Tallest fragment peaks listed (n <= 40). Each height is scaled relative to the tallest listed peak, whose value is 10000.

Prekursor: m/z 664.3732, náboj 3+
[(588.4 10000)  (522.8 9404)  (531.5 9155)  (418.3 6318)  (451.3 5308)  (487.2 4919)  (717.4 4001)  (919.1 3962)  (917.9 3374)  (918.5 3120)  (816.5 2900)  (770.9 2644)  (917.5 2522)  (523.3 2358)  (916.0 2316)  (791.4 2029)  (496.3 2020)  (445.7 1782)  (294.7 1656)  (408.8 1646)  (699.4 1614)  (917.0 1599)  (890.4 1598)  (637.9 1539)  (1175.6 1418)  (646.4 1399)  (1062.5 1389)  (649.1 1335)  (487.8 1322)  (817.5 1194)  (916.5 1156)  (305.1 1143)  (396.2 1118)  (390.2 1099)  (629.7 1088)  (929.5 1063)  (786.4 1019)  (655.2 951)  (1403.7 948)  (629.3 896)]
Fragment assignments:
451.3  y1
294.7  y2++
717.4  y3
816.5  y4
408.8  y4++
929.5  y5
786.4  y13++
791.4  b6
396.2  b6++
890.4  b7
445.7  b7++
496.3  b8++
1062.5  b9
531.5  b9++
1175.6  b10
637.9  b11++
1403.7  b12
770.9  b13++
699.4  y3-H2O
487.2  b8-H2O++
522.8  b9-H2O++
588.4  y2 or b10++
629.3  b11-H2O++ or b11-NH3++
817.5  y4 13C
Ranking: {"[+304.2071]-DGAN[+0.9840]GAVTAIVEHK[+304.2071]": "85%", "something unlisted": "15%"}
PTMs: a TMTpro tag on the N-terminus, deamidation on N4 and a TMTpro tag on K14
Elemental formula: C74[13C]14H145N19[15N]4O28
Theoretical neutral mass: 1990.0981 Da
Precursor error: -0.1 ppm
Intensity explained: 67%
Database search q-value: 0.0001
Protein's organism: Streptomyces formicae

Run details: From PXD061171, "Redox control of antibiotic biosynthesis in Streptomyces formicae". The sample was sourced from Streptomyces formicae. Conditions of this sample: material: whole-cell biomass; medium: SFM agar; time: 5 days growth. Digestion protease: trypsin. The peptide ions were fragmented by CID; the mass spectrometer was Orbitrap Eclipse. Fragment m/z values are accurate only to about 0.5.